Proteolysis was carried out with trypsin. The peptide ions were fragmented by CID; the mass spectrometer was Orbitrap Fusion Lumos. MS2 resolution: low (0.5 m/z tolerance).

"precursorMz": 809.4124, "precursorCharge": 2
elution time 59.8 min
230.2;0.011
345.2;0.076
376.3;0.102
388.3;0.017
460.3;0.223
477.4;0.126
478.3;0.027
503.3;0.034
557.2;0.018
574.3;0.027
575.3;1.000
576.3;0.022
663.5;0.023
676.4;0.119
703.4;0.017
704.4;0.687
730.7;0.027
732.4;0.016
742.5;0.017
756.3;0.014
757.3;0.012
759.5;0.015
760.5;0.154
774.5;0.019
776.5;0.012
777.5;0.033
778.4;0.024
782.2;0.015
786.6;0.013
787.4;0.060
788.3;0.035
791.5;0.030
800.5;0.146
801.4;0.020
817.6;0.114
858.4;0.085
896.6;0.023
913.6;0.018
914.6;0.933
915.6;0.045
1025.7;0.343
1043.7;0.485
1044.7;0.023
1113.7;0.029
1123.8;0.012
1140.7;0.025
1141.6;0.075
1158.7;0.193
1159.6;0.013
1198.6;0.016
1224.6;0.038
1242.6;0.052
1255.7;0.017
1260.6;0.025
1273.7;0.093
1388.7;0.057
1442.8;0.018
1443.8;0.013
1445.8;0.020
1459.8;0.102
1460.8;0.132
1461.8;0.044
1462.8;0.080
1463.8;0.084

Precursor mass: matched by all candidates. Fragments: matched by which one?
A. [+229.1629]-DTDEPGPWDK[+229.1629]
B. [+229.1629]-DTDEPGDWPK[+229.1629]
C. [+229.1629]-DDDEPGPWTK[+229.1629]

C, peptide [+229.1629]-DDDEPGPWTK[+229.1629]. How many b and y ions match? 6 for A, 6 for B and 17 for C.

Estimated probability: 0.99
Fragment ions: b1 at 345.2, y1 at 376.3, b2 at 460.3, y2 at 477.4, y2 13C at 478.3, b3 at 575.3, b3 13C at 576.3, y3 at 663.5, a4 at 676.4, b4 at 704.4, y4 at 760.5, b5 at 801.4, y5 at 817.6, b6 at 858.4, y6-H2O at 896.6, y6 at 914.6, y6 13C at 915.6, y7-H2O at 1025.7, y7 at 1043.7, y7 13C at 1044.7, a8 at 1113.7, y8-H2O at 1140.7, b8 at 1141.6, y8 at 1158.7, y8 13C at 1159.6, b9-H2O at 1224.6, b9 at 1242.6, y9-H2O at 1255.7, y9 at 1273.7